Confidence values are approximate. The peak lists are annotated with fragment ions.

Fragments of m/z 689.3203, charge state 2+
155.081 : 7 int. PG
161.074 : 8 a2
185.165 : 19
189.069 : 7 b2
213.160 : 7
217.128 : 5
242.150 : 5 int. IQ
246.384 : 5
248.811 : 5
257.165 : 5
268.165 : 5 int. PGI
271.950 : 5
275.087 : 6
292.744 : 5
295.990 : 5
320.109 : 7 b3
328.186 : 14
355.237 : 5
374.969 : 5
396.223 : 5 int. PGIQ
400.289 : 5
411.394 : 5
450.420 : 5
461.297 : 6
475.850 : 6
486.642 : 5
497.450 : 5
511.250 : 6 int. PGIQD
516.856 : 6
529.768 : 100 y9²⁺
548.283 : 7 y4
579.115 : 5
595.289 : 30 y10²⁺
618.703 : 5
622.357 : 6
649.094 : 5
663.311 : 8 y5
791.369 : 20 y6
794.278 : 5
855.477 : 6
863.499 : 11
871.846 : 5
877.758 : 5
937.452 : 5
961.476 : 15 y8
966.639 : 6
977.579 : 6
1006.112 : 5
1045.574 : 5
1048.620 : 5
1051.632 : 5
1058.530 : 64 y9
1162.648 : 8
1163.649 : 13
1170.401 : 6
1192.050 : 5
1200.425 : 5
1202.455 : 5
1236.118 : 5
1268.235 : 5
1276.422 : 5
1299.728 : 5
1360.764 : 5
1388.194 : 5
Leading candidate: GMMPGIQDMLER 99%
Mods: none
Mass error: +0.7 ppm
Intensity explained: 50%
Bond coverage: 6 of 11
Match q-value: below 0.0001
Precursor neutral mass: 1376.626 Da
Residues the ladder does not order: G1-M2, G5-I6, M9-R12

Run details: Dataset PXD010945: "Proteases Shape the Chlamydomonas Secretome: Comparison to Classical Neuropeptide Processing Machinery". The origin of the sample is Chlamydomonas reinhardtii. Conditions of this sample: material: soluble secretome of mating gametes; extract: SDS-PAGE gel slice, tryptic digest. Digestion: trypsin. Instrument: Orbitrap Fusion.